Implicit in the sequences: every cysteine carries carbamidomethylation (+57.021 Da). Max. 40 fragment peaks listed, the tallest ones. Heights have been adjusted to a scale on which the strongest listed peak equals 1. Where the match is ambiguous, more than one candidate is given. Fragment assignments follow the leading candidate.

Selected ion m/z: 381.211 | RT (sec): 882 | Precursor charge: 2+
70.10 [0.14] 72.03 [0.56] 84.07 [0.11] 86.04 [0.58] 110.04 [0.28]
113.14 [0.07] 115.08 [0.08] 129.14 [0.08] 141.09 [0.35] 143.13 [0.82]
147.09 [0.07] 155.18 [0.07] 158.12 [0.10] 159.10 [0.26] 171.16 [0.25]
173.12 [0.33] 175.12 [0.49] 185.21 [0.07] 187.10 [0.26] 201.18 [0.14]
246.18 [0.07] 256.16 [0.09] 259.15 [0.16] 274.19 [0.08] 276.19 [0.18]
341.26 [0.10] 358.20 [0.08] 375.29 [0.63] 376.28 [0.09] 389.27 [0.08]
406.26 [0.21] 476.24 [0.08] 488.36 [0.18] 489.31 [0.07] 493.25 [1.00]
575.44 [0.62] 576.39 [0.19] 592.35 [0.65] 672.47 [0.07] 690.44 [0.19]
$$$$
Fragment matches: 175.12: y1 +R, 276.19: y2 +T, 375.29: y3 +V, 488.36: y4 +L, 575.44: y5 +S, 690.44: y6 +D, 187.10: b2 +AD, 274.19: b3 +S, 158.12: y1-NH3, 259.15: y2-NH3, 358.20: y3-NH3, 672.47: y6-H2O, 256.16: b3-H2O, 159.10: a2, 246.18: a3, 72.03: imm(V), 86.04: imm(L/I), 376.28: y3 13C, 489.31: y4 13C, 576.39: y5 13C
Interpretation: ADSLVTR, almost certain
Modifications: none
Formula: C31H56N10O12
Monoisotopic mass: 760.4079 Da
Share of listed intensity explained: 50%
Bond coverage: 6 of 6
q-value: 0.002
Protein match: rRNA 2'-O-methyltransferase fibrillarin (TGME49_311430, A0A125YVR6)
Position in protein: 86-92
Measured neutral mass: 760.407 Da
Order not shown by the fragments: none

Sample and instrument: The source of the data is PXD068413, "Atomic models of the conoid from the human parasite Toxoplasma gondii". The sample analysed here came from Toxoplasma gondii. The proteins were cleaved with trypsin. The instrument in this experiment was Orbitrap Eclipse. Low-resolution MS/MS; allow 0.5 m/z on fragment masses.